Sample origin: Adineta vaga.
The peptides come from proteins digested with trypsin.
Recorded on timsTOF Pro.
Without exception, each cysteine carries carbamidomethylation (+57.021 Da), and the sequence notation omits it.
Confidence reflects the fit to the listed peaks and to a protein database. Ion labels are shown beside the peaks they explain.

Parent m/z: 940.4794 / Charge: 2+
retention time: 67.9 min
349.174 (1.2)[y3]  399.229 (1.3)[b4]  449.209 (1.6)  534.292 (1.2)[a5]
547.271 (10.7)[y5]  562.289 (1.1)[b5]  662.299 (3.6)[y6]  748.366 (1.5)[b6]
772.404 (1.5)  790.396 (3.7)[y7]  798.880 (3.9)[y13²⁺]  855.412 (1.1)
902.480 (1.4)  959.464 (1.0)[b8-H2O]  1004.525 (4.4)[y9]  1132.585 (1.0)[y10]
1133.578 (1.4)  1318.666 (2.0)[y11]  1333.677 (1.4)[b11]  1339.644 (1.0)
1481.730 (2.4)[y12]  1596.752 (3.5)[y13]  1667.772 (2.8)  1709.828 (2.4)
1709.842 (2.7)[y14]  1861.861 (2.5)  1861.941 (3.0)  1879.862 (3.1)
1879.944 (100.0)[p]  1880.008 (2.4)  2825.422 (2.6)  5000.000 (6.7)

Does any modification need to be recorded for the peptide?
No, none.

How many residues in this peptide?
16 residues.

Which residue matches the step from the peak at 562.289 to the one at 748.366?
The spacing comes out at 186.077. That corresponds to tryptophan (W), residue mass 186.079.

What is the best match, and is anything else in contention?
GIIDYWQTIKDPTSDK, confident, 99%

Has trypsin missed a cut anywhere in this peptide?
Yes; the enzyme missed 1, after K10.

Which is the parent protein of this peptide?
Mitochondrial import inner membrane translocase subunit TIM50 (EDS130_LOCUS7508, A0A814L312, Adineta ricciae), residues 160 to 175 (shared; other genes: 3).